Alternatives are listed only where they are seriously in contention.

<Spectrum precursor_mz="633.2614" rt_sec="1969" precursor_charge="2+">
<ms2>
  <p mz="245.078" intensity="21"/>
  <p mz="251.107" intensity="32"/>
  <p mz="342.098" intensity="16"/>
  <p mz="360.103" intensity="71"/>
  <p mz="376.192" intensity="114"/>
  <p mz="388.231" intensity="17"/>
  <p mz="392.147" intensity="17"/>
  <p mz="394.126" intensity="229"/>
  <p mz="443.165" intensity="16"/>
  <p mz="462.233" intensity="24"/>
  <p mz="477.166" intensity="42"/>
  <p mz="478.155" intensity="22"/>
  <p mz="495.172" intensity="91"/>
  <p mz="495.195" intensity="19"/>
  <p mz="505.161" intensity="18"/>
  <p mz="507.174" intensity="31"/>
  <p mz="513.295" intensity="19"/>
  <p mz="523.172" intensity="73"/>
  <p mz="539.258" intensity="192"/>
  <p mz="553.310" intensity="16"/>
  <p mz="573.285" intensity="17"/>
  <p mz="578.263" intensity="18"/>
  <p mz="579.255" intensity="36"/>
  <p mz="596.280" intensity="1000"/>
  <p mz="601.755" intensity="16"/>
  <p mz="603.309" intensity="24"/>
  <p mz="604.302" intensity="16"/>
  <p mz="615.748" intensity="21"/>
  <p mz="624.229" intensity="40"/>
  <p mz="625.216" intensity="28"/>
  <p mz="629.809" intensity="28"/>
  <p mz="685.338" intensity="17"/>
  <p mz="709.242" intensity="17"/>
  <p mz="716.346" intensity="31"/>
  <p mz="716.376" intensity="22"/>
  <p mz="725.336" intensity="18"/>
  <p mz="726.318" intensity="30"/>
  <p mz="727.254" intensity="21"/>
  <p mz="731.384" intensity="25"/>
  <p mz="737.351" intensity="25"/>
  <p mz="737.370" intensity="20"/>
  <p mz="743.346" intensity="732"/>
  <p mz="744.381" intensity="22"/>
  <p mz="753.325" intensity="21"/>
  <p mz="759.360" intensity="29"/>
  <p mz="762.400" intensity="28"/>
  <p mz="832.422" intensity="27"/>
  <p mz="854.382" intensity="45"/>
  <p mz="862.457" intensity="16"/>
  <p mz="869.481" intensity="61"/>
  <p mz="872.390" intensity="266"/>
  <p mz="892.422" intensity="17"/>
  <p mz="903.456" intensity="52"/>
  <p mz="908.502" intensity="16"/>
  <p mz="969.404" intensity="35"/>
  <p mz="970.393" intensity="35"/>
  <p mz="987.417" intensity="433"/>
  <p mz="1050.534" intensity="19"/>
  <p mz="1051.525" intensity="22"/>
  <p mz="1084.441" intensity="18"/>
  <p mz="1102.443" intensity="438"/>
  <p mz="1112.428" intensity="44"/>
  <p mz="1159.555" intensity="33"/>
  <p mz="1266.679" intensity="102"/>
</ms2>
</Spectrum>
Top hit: YDDEEFEYR
ID confidence: 0.75
Competing matches: YDDEFEEYR (0.25)
Two adjacent residues could be the other way round.
Measured neutral mass: 1264.508 Da
Fragment annotation under the best match:
743.346  y5
872.390  y6
987.417  y7
1102.443  y8
394.126  b3
523.172  b4
725.336  y5-H2O
726.318  y5-NH3
854.382  y6-H2O
969.404  y7-H2O
970.393  y7-NH3
1084.441  y8-H2O
505.161  b4-H2O
251.107  a2
245.078  internal DE

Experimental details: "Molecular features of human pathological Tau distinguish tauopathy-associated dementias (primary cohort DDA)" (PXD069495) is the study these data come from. Taxon: Homo sapiens. Sample details: material: cerebral cortex; clinical group: Alzheimer disease; extract: sarkosyl-insoluble fraction. Protease for the digest: trypsin. Which instrument? timsTOF Pro.